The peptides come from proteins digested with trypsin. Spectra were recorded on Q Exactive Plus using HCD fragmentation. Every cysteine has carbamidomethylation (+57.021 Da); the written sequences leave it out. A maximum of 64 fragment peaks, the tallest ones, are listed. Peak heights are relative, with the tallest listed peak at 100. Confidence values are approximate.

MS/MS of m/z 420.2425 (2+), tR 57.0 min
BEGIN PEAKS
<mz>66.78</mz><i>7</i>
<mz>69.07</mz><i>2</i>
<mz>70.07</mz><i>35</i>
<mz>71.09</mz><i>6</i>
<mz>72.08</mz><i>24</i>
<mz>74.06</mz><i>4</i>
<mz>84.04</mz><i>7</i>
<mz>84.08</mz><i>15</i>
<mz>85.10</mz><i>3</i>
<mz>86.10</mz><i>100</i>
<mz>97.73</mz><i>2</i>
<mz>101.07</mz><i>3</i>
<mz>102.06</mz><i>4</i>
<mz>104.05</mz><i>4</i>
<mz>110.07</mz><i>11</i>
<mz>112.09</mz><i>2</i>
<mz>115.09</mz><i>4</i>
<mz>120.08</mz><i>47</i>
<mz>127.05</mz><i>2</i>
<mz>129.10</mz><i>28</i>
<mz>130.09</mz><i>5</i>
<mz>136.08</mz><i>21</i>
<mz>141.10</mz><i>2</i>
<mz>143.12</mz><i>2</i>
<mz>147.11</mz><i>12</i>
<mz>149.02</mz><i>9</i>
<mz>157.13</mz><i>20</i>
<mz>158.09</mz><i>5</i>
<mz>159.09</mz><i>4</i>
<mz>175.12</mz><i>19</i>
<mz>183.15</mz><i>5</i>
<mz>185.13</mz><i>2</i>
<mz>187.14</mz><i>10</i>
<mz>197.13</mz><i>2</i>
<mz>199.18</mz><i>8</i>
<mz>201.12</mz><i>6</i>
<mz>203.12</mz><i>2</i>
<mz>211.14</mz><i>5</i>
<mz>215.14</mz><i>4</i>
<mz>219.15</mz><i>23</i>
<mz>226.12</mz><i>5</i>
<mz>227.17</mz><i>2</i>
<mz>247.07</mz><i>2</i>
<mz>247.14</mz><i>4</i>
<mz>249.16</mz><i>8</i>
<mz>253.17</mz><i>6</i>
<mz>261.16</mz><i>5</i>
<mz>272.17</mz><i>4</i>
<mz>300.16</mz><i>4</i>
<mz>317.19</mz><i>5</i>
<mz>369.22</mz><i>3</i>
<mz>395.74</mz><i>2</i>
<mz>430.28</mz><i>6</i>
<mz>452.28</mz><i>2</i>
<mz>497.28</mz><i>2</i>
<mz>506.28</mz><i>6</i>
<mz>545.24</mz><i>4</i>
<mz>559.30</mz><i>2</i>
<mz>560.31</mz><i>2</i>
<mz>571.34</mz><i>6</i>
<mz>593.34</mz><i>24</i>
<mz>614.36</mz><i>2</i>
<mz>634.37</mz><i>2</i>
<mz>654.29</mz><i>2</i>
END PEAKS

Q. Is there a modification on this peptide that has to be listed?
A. No, there is none to report.

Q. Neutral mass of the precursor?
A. Take the m/z, subtract 1.00728, multiply what remains by 2, and you get 838.470 Da.

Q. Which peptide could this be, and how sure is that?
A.
  FVYIAAR (high)

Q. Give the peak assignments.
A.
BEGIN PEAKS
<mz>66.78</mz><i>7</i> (unassigned)
<mz>69.07</mz><i>2</i> (unassigned)
<mz>70.07</mz><i>35</i> (unassigned)
<mz>71.09</mz><i>6</i> (unassigned)
<mz>72.08</mz><i>24</i> (Imm-V)
<mz>74.06</mz><i>4</i> (unassigned)
<mz>84.04</mz><i>7</i> (unassigned)
<mz>84.08</mz><i>15</i> (unassigned)
<mz>85.10</mz><i>3</i> (unassigned)
<mz>86.10</mz><i>100</i> (Imm-L/I)
<mz>97.73</mz><i>2</i> (unassigned)
<mz>101.07</mz><i>3</i> (unassigned)
<mz>102.06</mz><i>4</i> (unassigned)
<mz>104.05</mz><i>4</i> (unassigned)
<mz>110.07</mz><i>11</i> (unassigned)
<mz>112.09</mz><i>2</i> (Imm-R-NH3)
<mz>115.09</mz><i>4</i> (unassigned)
<mz>120.08</mz><i>47</i> (Imm-F)
<mz>127.05</mz><i>2</i> (unassigned)
<mz>129.10</mz><i>28</i> (unassigned)
<mz>130.09</mz><i>5</i> (unassigned)
<mz>136.08</mz><i>21</i> (Imm-Y)
<mz>141.10</mz><i>2</i> (unassigned)
<mz>143.12</mz><i>2</i> (unassigned)
<mz>147.11</mz><i>12</i> (unassigned)
<mz>149.02</mz><i>9</i> (unassigned)
<mz>157.13</mz><i>20</i> (int IA-CO)
<mz>158.09</mz><i>5</i> (y1-NH3)
<mz>159.09</mz><i>4</i> (unassigned)
<mz>175.12</mz><i>19</i> (y1)
<mz>183.15</mz><i>5</i> (unassigned)
<mz>185.13</mz><i>2</i> (int IA)
<mz>187.14</mz><i>10</i> (unassigned)
<mz>197.13</mz><i>2</i> (unassigned)
<mz>199.18</mz><i>8</i> (unassigned)
<mz>201.12</mz><i>6</i> (unassigned)
<mz>203.12</mz><i>2</i> (unassigned)
<mz>211.14</mz><i>5</i> (unassigned)
<mz>215.14</mz><i>4</i> (unassigned)
<mz>219.15</mz><i>23</i> (a2)
<mz>226.12</mz><i>5</i> (unassigned)
<mz>227.17</mz><i>2</i> (unassigned)
<mz>247.07</mz><i>2</i> (unassigned)
<mz>247.14</mz><i>4</i> (b2)
<mz>249.16</mz><i>8</i> (unassigned)
<mz>253.17</mz><i>6</i> (unassigned)
<mz>261.16</mz><i>5</i> (unassigned)
<mz>272.17</mz><i>4</i> (unassigned)
<mz>300.16</mz><i>4</i> (y3-NH3)
<mz>317.19</mz><i>5</i> (y3)
<mz>369.22</mz><i>3</i> (unassigned)
<mz>395.74</mz><i>2</i> (unassigned)
<mz>430.28</mz><i>6</i> (y4)
<mz>452.28</mz><i>2</i> (unassigned)
<mz>497.28</mz><i>2</i> (unassigned)
<mz>506.28</mz><i>6</i> (unassigned)
<mz>545.24</mz><i>4</i> (unassigned)
<mz>559.30</mz><i>2</i> (unassigned)
<mz>560.31</mz><i>2</i> (unassigned)
<mz>571.34</mz><i>6</i> (unassigned)
<mz>593.34</mz><i>24</i> (y5)
<mz>614.36</mz><i>2</i> (unassigned)
<mz>634.37</mz><i>2</i> (unassigned)
<mz>654.29</mz><i>2</i> (unassigned)
END PEAKS

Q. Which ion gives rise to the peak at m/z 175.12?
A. It is y1 at m/z 175.12: the last residue (R), charge 1+.

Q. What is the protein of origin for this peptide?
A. Kelch-like protein 11 (Klhl11, Q8CE33), residues 504 to 510.

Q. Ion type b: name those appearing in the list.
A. b2.

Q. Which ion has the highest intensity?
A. Peak at m/z 86.10, assigned Imm-L/I: the immonium ion of leucine or isoleucine.